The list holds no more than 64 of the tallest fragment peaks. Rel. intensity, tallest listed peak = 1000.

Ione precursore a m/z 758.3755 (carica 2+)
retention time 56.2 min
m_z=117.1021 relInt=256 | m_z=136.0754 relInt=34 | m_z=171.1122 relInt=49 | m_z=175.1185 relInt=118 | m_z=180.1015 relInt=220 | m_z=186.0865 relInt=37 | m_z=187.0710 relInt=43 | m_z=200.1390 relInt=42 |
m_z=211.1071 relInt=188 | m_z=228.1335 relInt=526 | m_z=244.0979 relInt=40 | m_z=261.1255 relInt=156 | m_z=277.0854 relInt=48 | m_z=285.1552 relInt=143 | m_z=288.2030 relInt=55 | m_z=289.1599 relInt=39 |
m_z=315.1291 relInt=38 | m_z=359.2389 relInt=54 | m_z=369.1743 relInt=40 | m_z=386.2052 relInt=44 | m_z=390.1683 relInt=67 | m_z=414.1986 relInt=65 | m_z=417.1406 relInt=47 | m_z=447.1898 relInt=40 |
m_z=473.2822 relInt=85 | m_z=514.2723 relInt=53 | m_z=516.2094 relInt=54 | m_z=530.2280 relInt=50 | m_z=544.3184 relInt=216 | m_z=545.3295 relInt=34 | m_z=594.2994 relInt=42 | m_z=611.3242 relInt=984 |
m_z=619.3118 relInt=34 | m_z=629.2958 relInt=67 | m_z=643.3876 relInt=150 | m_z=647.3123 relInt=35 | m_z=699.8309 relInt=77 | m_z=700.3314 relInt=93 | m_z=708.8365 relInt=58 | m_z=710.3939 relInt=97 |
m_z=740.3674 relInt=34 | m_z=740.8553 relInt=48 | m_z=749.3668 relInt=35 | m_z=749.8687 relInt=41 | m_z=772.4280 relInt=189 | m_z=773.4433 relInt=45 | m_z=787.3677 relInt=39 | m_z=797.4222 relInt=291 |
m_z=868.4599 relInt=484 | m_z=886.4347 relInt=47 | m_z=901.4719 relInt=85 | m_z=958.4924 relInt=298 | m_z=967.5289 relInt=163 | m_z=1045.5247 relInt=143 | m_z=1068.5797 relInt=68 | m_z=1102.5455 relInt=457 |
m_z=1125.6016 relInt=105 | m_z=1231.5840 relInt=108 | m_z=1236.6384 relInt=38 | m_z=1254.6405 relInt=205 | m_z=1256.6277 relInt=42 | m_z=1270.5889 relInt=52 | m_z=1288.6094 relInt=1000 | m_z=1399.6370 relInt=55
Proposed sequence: VQGEGSGEEVANAIR [0.99]
PTMs: none | Backbone bonds with an ion: 14 of 14 | Observed mass: 1514.736 Da
Ions assigned:
mz,ion
171.1122,VA internal
175.1185,y1
186.0865,QG internal
187.0710,GE internal
200.1390,a2
211.1071,b2-NH3
228.1335,b2
285.1552,b3
288.2030,y2
315.1291,QGE internal
359.2389,y3
386.2052,a4
414.1986,b4
473.2822,y4
544.3184,y5
643.3876,y6
699.8309,y14-H2O++
700.3314,y14-H2O++ M+1
708.8365,y14++
749.3668,precursor-H2O++
749.8687,precursor-H2O++ M+1
772.4280,y7
901.4719,y8
958.4924,y9
1045.5247,y10
1102.5455,y11
1231.5840,y12
1270.5889,y13-H2O
1288.6094,y13
1399.6370,y14-NH3
Looks chimeric with: IM[+15.9949]EGTVASVPPQGGR, charge 2, m/z 757.88; its peaks: b2 261.1255, y3 289.1599, b3 390.1683, b4 447.1898, y5 514.2723, y6 611.3242, y7 710.3939, y8 797.4222, y9 868.4599, y10 967.5289, y11 1068.5797, y12 1125.6016, y13 1254.6405

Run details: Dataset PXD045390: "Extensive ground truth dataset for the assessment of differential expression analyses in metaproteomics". The protein sample was treated with trypsin for digestion. Spectra from Orbitrap Exploris 480, fragmentation method HCD.